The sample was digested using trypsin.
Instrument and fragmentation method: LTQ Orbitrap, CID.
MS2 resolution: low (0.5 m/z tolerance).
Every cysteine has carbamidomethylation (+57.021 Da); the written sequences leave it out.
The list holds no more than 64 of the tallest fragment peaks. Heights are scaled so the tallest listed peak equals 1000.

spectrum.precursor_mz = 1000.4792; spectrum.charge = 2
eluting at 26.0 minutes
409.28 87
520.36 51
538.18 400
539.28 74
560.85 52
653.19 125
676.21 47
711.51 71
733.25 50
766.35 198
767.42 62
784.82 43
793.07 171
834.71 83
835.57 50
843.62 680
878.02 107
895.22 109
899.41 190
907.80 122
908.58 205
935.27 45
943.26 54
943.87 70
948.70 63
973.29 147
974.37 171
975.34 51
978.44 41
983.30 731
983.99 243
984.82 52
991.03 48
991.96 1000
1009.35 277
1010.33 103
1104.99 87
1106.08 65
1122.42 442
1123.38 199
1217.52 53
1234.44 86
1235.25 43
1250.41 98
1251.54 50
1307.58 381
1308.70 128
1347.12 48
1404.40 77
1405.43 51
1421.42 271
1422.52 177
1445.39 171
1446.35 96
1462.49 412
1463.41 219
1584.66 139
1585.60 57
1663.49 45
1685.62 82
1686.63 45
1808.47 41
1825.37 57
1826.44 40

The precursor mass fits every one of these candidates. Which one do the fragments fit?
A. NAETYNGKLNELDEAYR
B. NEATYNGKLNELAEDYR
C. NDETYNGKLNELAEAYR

A, that is, NAETYNGKLNELDEAYR. b and y ions that find a matching peak: 22 for A, 18 for B and 5 for C.

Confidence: firm
Fragment annotation: 409.28 (y3), 538.18 (y4), 653.19 (y5), 766.35 (y6), 895.22 (y7), 1009.35 (y8), 1122.42 (y9), 1250.41 (y10), 1307.58 (y11), 1421.42 (y12), 711.51 (y12^2), 1584.66 (y13), 793.07 (y13^2), 1685.62 (y14), 843.62 (y14^2), 907.80 (y15^2), 943.87 (y16^2), 1234.44 (b11), 1462.49 (b13), 676.21 (b6-NH3), 733.25 (b7-NH3), 973.29 (b9-H2O), 974.37 (b9-NH3), 1217.52 (b11-NH3), 539.28 (y4 M+1), 767.42 (y6 M+1), 975.34 (b9-NH3 M+1), 1010.33 (y8 M+1), 1123.38 (y9 M+1), 1235.25 (b11 M+1), 1251.54 (y10 M+1), 1308.70 (y11 M+1), 1422.52 (y12 M+1), 1463.41 (b13 M+1), 1585.60 (y13 M+1), 1686.63 (y14 M+1)